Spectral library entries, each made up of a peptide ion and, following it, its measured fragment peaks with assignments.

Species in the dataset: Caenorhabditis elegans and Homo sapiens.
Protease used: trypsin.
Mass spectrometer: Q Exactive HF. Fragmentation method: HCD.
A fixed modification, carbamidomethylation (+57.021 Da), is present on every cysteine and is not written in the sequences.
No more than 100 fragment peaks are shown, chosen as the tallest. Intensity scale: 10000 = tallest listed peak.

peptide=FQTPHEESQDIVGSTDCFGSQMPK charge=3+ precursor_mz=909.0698
244.165:10000 = y2;
1199.497:9629 = b10;
1314.547:9424 = y12;
600.254:7588 = b10^2;
276.134:6304 = b2;
924.370:5342;
647.315:4915 = y6;
823.324:4753;
1312.577:4292 = b11;
954.415:4253 = y8;
1069.449:4194 = y9;
1413.624:3584 = y13;
1170.487:2932 = y10;
375.207:2815 = y3;
794.387:2546 = y7;
591.250:2522 = b10-H2O^2;
642.797:2281;
726.275:2102;
591.744:2041 = b10-NH3^2;
936.406:1897 = y8-H2O;
1257.506:1771 = y11;
1037.462:1632;
590.301:1613 = y5;
235.119:1592 = int. PH;
869.380:1578 = b7;
740.330:1565 = b6;
259.109:1534 = b2-NH3;
1296.542:1461 = y12-H2O;
1411.638:1450 = b12;
1071.390:1414;
377.182:1379 = b3;
634.281:1271;
201.124:1268 = int. DI-CO;
216.099:1240 = int. SQ;
331.126:1187 = int. SQD;
956.415:1149 = b8;
1084.481:1122 = b9;
659.598:1107;
1035.434:1073;
900.420:1064;
1136.507:1018;
1278.539:1003;
226.155:1003 = y2-H2O;
919.415:977;
918.412:939;
876.923:920;
1300.575:905;
477.707:887 = y8^2;
1260.534:874;
526.719:869 = y9-NH3^2;
1044.543:862;
493.204:858 = int. PHEE;
1294.570:856 = b11-H2O;
503.261:848 = y4;
877.438:840;
229.120:834 = int. DI;
576.748:827 = y10-H2O^2;
302.712:826;
551.232:825;
594.255:789;
901.375:786;
630.290:751 = y6-NH3;
213.088:750;
258.144:734;
243.110:724;
708.299:724 = int. PHEESQ;
668.230:723;
457.297:706;
562.778:706;
286.103:704;
273.119:683 = int. GSQ;
242.080:674;
244.091:673 = int. QD;
318.151:661;
361.195:660;
449.201:618;
441.214:615;
431.198:601;
340.165:573;
243.264:569;
228.132:551;
205.064:539
Confidence: very high, 99%